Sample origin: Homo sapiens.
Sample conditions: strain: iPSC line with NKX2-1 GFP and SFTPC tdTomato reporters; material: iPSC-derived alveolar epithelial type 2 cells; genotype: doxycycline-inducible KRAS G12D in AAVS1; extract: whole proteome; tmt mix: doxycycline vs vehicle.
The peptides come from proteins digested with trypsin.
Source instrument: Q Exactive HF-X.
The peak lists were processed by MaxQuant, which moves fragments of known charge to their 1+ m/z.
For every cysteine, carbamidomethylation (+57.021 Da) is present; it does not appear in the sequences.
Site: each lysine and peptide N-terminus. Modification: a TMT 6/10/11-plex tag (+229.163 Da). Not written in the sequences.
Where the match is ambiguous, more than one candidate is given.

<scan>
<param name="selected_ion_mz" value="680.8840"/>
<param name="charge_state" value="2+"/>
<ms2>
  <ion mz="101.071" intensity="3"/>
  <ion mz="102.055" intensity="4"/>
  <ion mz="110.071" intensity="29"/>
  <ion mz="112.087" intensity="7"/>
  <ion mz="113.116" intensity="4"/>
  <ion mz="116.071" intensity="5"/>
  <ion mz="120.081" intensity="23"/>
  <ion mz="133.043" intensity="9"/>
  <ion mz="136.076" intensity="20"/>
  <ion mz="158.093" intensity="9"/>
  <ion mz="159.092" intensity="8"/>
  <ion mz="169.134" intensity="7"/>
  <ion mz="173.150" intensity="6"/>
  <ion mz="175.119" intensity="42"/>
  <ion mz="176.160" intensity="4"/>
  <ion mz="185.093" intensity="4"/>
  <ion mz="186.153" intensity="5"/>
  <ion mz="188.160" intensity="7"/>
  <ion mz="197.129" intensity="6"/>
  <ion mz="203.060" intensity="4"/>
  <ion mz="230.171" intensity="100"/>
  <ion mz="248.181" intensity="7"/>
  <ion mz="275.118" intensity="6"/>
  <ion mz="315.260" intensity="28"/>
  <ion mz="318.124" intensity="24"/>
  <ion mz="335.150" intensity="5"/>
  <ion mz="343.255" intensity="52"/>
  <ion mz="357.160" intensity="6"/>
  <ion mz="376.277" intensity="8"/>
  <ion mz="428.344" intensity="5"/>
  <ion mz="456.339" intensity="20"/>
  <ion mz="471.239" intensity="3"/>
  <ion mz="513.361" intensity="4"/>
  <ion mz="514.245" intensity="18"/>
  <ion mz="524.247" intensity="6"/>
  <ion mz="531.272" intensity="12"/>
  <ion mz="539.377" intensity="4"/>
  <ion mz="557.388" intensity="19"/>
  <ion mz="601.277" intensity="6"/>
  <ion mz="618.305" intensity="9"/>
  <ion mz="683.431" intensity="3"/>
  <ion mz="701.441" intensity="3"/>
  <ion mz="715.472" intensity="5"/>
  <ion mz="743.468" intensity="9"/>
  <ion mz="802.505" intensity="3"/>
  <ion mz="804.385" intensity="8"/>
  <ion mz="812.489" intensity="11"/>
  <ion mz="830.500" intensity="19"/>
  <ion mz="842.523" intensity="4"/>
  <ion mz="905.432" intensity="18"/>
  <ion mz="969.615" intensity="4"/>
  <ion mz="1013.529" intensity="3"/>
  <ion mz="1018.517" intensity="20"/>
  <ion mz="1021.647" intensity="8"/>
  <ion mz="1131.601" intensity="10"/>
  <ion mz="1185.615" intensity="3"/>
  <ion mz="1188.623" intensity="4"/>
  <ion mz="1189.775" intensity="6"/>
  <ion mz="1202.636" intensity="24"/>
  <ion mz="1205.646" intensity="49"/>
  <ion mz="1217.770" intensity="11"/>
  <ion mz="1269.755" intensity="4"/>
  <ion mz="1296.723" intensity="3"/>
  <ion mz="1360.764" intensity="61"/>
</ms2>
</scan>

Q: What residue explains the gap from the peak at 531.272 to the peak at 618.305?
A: They sit 87.033 apart, and that matches serine (S) (residue mass 87.032).

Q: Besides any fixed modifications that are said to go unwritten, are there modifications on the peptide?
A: Nope.

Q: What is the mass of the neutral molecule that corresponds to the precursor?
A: Multiplying (m/z − 1.00728) by 2 gives a neutral mass of 1359.753 Da.

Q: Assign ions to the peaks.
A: 112.087 immonium R-NH3 | 133.043 immonium C(cam) | 158.093 y1-NH3 | 159.092 immonium W | 169.134 int. PV-CO | 175.119 y1 | 185.093 int. SP | 197.129 int. PV | 230.171 cleaved tag | 315.260 a1 | 318.124 y2-NH3 | 335.150 y2 | 343.255 b1 | 357.160 int. PVC | 428.344 a2 | 456.339 b2 | 514.245 y4-NH3 | 531.272 y4 | 539.377 b3-H2O | 557.388 b3 | 601.277 y5-NH3 | 618.305 y5 | 715.472 a4 | 743.468 b4 | 802.505 a5 | 804.385 y6 | 812.489 b5-H2O | 830.500 b5 | 905.432 y7 | 1018.517 y8 | 1360.764 p

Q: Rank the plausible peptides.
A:
1. LITWSPVCR, 99%